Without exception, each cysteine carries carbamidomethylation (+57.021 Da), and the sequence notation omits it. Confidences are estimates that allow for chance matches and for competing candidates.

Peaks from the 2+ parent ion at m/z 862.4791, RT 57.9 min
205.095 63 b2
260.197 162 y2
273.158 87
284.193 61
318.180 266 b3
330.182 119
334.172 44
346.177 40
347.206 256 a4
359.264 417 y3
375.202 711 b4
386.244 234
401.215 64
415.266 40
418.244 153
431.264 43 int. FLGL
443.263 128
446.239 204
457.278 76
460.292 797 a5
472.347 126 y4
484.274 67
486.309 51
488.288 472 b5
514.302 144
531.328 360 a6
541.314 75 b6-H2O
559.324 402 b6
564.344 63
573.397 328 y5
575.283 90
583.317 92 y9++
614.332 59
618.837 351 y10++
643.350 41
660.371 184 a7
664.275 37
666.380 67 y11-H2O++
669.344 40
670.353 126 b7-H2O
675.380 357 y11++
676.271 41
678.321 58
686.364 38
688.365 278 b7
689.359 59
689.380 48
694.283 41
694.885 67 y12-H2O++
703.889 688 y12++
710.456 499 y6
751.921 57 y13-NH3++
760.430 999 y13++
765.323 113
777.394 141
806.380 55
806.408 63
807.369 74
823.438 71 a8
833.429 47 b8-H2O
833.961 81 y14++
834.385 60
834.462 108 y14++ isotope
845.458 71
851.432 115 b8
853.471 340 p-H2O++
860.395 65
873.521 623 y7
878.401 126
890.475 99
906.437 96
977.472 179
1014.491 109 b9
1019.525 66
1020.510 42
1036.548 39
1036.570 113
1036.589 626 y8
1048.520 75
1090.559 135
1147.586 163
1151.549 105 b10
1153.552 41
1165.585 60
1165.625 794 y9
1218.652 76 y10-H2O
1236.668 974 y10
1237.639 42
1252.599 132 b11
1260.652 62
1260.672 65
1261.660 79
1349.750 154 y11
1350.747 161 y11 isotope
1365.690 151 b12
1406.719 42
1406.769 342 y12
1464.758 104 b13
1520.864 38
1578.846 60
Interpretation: GFLGLAEYYHTIVLK (very high, 99%)
Calculated monoisotopic mass: 1722.9345 Da
Share of listed intensity explained: 75%
Bond coverage: 13 of 14
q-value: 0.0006
Species: Candidatus Lokiarchaeum
Neutral mass: 1722.944 Da
Order not fixed by the main ion series: L14-K15

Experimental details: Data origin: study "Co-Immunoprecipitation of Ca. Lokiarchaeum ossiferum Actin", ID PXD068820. This sample is of Candidatus Lokiarchaeum ossiferum origin. Mild formaldehyde crosslinking, detergent lysis, anti-Lokiactin or IgG magnetic-bead IP; on-bead LysC/trypsin digestion, C18 StageTips; nanoLC (Aurora C18, 60 min gradient) on timsTOF HT in DDA-PASEF mode; FragPipe label-free quantification. Sample conditions: material: formaldehyde-crosslinked cell lysate; treatment: IgG beads (control); extract: immunoprecipitation, on-bead digest. Proteins were subjected to digestion with trypsin. Instrument: timsTOF HT.